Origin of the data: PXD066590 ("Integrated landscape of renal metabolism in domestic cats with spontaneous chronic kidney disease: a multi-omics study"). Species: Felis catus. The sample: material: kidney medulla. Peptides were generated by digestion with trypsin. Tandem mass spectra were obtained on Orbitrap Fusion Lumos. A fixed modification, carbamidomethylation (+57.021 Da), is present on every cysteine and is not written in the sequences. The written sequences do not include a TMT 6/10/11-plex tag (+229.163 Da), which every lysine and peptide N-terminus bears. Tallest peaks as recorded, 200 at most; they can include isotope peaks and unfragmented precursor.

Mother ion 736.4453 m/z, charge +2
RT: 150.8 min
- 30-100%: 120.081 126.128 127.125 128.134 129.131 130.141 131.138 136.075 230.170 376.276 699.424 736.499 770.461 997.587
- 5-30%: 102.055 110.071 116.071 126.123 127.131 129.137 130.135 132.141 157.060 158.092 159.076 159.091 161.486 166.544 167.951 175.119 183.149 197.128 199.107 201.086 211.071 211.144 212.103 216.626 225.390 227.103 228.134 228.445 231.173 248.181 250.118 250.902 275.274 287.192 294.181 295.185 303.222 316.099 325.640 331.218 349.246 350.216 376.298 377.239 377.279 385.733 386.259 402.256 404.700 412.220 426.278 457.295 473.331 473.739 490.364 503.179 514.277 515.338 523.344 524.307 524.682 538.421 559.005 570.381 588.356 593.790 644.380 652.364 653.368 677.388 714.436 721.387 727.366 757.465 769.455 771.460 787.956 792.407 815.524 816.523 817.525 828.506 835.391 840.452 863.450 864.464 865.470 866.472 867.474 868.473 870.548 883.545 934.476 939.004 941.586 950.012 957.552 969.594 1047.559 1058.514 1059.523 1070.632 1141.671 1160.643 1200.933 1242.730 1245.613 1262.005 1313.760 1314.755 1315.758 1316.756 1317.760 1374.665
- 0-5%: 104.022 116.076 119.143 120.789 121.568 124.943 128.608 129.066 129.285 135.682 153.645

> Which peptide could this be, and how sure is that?
TAIEILAWGLR
Certainty: 99%

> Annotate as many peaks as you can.
102.055 (immonium E) | 126.123 (reporter) | 126.128 (reporter) | 127.125 (reporter) | 127.131 (reporter) | 128.134 (reporter) | 129.131 (reporter) | 129.137 (reporter) | 130.135 (reporter) | 130.141 (reporter) | 131.138 (reporter) | 132.141 (reporter isotope) | 158.092 (y1-NH3) | 159.091 (immonium W) | 175.119 (y1) | 230.170 (intact tag) | 231.173 (intact tag isotope) | 303.222 (a1) | 331.218 (b1) | 402.256 (b2) | 514.277 (y4-NH3) | 515.338 (b3) | 644.380 (b4) | 757.465 (b5) | 828.506 (y7) | 870.548 (b6) | 941.586 (b7) | 957.552 (y8) | 1070.632 (y9) | 1141.671 (y10)

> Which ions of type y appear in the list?
y1, y7, y8, y9 and y10.

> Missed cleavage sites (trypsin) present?
No missed sites.

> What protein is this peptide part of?
C2 domain-containing protein (DYSF, A0ABI7XT33), residues 1352 to 1362 (shared; other genes: 1).